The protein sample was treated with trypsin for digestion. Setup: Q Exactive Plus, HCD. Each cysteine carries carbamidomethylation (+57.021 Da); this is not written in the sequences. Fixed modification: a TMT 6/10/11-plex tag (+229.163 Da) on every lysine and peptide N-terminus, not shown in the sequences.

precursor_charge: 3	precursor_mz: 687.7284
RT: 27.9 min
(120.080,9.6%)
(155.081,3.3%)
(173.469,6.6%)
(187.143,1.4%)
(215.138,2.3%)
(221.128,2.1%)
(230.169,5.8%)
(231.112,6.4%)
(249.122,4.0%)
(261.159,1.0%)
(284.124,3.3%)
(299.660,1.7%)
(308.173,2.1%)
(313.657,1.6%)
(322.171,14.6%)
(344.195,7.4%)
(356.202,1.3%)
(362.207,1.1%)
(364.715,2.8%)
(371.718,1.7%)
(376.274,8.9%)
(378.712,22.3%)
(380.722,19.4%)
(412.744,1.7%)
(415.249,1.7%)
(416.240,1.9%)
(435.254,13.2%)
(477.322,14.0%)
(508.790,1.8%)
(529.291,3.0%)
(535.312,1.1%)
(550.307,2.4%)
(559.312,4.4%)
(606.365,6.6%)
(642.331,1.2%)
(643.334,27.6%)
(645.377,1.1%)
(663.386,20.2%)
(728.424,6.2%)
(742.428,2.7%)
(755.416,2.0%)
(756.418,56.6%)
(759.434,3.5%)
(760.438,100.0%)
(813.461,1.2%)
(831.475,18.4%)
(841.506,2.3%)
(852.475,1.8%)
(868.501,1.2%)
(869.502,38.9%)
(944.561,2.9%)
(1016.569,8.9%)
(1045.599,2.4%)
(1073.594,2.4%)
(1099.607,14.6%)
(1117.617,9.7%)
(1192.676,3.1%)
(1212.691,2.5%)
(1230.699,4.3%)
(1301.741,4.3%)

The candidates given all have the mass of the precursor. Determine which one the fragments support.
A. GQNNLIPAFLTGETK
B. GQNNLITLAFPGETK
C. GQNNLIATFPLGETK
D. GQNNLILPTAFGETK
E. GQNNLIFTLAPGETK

Answer: E, GQNNLIFTLAPGETK.

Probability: 99%
Peak assignments: 760.438 -> y5; 756.418 -> b5; 869.502 -> b6; 643.334 -> b4; 663.386 -> y4; 380.722 -> y5 2+; 831.475 -> y6; 1099.607 -> b8-H2O; 477.322 -> y2; 1117.617 -> b8; 120.080 -> immonium F; 376.274 -> y1; 1016.569 -> b7; 344.195 -> int(IFT-H2O); 606.365 -> y3; 231.112 -> int(FT-H2O); 728.424 -> a5; 230.169 -> intact tag; 1230.699 -> b9; 1301.741 -> b10; 249.122 -> int(FT); 155.081 -> int(PG); 284.124 -> int(PGE); 1192.676 -> y9; 529.291 -> b3; 944.561 -> y7; 742.428 -> y5-H2O; 1212.691 -> b9-H2O; 1045.599 -> y8; 841.506 -> a6; 215.138 -> int(TL); 221.128 -> int(FT-CO); 416.240 -> y6 2+; 852.475 -> b6-NH3; 415.249 -> b2; 371.718 -> y5-H2O 2+; 187.143 -> int(TL-CO); 813.461 -> y6-H2O; 645.377 -> y4-H2O; 362.207 -> int(IFT); 261.159 -> int(IF)